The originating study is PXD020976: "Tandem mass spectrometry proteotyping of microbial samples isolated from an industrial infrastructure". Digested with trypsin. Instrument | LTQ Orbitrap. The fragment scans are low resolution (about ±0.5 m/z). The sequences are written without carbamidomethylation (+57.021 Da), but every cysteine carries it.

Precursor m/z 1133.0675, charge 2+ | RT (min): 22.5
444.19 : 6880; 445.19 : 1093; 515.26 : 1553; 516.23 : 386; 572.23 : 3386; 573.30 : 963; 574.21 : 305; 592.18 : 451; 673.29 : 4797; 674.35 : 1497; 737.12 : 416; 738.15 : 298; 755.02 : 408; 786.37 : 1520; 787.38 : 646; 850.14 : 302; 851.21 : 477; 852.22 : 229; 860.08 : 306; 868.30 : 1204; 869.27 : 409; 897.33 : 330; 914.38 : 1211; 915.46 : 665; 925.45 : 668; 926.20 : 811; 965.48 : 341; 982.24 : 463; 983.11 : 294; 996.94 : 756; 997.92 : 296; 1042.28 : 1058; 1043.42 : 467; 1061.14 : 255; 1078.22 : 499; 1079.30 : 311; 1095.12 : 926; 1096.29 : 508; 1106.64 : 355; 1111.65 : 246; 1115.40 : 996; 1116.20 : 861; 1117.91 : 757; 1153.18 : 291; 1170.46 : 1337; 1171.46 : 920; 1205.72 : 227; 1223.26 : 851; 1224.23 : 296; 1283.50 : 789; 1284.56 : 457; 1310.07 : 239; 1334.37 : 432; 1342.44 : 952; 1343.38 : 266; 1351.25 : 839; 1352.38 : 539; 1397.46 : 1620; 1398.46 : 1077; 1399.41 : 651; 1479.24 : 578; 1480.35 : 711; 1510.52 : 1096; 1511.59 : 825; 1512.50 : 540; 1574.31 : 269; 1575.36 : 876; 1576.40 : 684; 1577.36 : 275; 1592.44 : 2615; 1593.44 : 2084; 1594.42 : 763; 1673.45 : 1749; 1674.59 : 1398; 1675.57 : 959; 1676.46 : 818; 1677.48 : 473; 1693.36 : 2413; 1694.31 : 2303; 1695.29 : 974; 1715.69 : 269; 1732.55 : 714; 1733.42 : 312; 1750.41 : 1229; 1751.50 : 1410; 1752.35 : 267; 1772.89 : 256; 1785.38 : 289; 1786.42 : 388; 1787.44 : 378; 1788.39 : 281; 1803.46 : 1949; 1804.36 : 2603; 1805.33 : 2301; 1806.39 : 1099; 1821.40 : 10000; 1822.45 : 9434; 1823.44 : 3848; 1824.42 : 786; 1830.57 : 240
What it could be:
- SGQYGVYLNLQQQITGAPDGR	99%
Mods: none | Elemental formula: C98H153N29O33 | Monoisotopic mass: 2264.1186 Da | Backbone bonds with an ion: 15 of 20 | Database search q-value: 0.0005 | From protein: Porin (oprB, A0A2P4RBE3) | Protein positions: 310-330
Peak labels:
- 444.19: y_4
- 445.19: y_4 iso1
- 515.26: y_5
- 516.23: y_5 iso1
- 572.23: y_6
- 573.30: y_6 iso1
- 592.18: b_6
- 673.29: y_7
- 674.35: y_7 iso1
- 737.12: b_7-H2O
- 786.37: y_8
- 787.38: y_8 iso1
- 851.21: b_8-NH3
- 852.22: b_8-NH3 iso1
- 868.30: b_8
- 869.27: b_8 iso1
- 897.33: y_9-NH3
- 914.38: y_9
- 965.48: b_9-NH3
- 982.24: b_9
- 983.11: b_9 iso1
- 996.94: y_18++
- 1042.28: y_10
- 1043.42: y_10 iso1
- 1061.14: y_19++
- 1170.46: y_11
- 1171.46: y_11 iso1
- 1223.26: b_11
- 1224.23: b_11 iso1
- 1283.50: y_12
- 1284.56: y_12 iso1
- 1397.46: y_13
- 1398.46: y_13 iso1
- 1510.52: y_14
- 1511.59: y_14 iso1
- 1772.89: y_16